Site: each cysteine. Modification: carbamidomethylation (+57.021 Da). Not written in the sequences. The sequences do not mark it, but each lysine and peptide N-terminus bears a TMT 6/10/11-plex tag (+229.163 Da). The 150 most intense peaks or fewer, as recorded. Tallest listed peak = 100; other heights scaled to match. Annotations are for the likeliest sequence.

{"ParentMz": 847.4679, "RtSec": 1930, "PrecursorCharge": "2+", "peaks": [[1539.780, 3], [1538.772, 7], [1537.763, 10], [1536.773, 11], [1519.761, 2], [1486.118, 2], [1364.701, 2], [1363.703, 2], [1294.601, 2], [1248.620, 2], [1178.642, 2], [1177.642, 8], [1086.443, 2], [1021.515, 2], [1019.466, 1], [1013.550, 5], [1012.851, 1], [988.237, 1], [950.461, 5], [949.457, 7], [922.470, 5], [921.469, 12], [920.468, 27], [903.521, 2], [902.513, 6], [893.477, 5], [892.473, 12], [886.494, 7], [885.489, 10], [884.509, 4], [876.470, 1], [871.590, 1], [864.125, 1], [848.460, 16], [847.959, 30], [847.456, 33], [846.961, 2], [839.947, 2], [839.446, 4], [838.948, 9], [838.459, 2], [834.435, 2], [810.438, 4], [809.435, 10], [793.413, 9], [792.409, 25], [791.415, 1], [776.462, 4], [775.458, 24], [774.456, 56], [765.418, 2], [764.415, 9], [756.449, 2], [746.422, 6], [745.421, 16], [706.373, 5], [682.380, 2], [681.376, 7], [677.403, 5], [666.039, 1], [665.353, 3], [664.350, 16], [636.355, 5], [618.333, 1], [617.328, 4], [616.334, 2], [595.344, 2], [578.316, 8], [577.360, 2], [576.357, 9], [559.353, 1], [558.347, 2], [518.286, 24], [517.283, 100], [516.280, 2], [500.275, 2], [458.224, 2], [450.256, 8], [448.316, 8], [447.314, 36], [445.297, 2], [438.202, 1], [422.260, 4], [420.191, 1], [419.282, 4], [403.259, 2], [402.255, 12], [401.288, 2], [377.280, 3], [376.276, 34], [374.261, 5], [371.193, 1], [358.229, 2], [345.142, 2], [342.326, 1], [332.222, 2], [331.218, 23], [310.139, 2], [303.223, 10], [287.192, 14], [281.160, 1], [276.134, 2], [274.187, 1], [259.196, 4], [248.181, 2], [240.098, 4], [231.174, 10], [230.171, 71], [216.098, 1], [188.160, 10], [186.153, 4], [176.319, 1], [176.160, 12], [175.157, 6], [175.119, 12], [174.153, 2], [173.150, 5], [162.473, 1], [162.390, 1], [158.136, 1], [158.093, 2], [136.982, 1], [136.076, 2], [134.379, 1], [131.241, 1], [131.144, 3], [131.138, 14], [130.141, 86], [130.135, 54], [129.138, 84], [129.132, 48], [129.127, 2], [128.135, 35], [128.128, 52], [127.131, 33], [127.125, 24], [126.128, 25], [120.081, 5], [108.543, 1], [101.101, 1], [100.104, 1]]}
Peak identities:
ion	m/z
imm F	120.081
reporter ion	126.128
reporter ion	127.125
reporter ion	127.131
reporter ion	128.128
reporter ion	128.135
reporter ion	129.127
reporter ion	129.132
reporter ion	129.138
reporter ion	130.135
reporter ion	130.141
reporter ion	131.138
reporter ion	131.144
cleaved tag	230.171
cleaved tag M+1	231.174
internal FQ	276.134
a1	303.223
b1	331.218
b1 M+1	332.222
a2	374.261
y1	376.276
y1 M+1	377.280
b2	402.255
b2 M+1	403.259
y2	447.314
y2 M+1	448.316
b3	517.283
b3 M+1	518.286
y3-H2O	558.347
y3-H2O M+1	559.353
y3	576.357
y3 M+1	577.360
a4	636.355
b4	664.350
b4 M+1	665.353
y4	677.403
y5-H2O	756.449
a5	764.415
a5 M+1	765.418
y5	774.456
y5 M+1	775.458
y5 M+2	776.462
b5	792.409
b5 M+1	793.413
p-H2O++	838.459
p-NH3++	838.948
p-NH3++ M+1	839.446
p-NH3++ M+2	839.947
p++	847.456
p++ M+1	847.959
p++ M+2	848.460
y6-H2O	884.509
y6-NH3	885.489
y6-NH3 M+1	886.494
a6	892.473
a6 M+1	893.477
y6	902.513
y6 M+1	903.521
b6	920.468
b6 M+1	921.469
b6 M+2	922.470
y7-NH3	1013.550
y8	1177.642
y8 M+1	1178.642
y10	1363.703
y10 M+1	1364.701
Sequence: TADFQQPTEAK 90%
Elemental formula: C69[13C]8H122N16[15N]2O24
Precursor mass error: +7.3 ppm
Intensity explained: 82%
Bond coverage: 10 of 10
Protein's organism: Mus musculus
Specificity: one end was not made by the enzyme

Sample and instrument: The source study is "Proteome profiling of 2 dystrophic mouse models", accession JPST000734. Organism(s): Mus musculus. Sample conditions: strain: C57BL/6 background; material: tibialis anterior muscle; health: mixed: healthy and Duchenne muscular dystrophy models; multiplexed genotypes: wild type, mdx, mdx52 (3 mice each); fraction: IEF fraction 37. The peptides come from proteins digested with trypsin. The measurements used Q Exactive as the mass spectrometer and HCD for fragmentation.